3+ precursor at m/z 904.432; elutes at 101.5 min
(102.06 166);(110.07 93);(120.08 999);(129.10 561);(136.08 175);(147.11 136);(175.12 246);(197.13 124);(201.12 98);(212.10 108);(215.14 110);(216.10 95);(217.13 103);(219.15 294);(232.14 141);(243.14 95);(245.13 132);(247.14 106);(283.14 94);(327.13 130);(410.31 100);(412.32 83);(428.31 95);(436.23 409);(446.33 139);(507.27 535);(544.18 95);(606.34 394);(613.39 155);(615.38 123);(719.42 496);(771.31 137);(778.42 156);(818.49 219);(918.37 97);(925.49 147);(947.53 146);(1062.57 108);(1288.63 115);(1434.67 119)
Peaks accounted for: 175.12 y1 | 232.14 y2 | 436.23 y4 | 507.27 y5 | 606.34 y6 | 719.42 y7 | 818.49 y8 | 947.53 y9 | 1062.57 y10 | 1434.67 y13 | 247.14 b2 | 1288.63 y12-NH3 | 219.15 a2 | 197.13 int. VP | 212.10 int. PN | 215.14 int. IE-CO | 243.14 int. IE | 327.13 int. PND | 544.18 int. PNDGC(cam) | 102.06 immonium E | 120.08 immonium F
Matches: {"FVPNDGC(cam)LNFIEENDEVLVAGFGR": "90%"}
Modified residues: carbamidomethylation on C7
Chemical formula: C120H179N31O39S
Theoretical neutral mass: 2710.2697 Da
Share of listed intensity explained: 65%
Cleavages seen: 11 of 23
Source protein: Small ribosomal subunit protein uS12 (RPS23, P62266)
Protein positions: 84-107
Species: Homo sapiens
Measured neutral mass: 2710.274 Da
Stretches of unproven order: F1-V2, P3-I11, E12-N14, G21-F22

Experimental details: Taxon: Homo sapiens. Conditions of this sample: material: colon tissue; method: LC-MS/MS, Q Exactive HF. The experiment used HCD for fragmentation.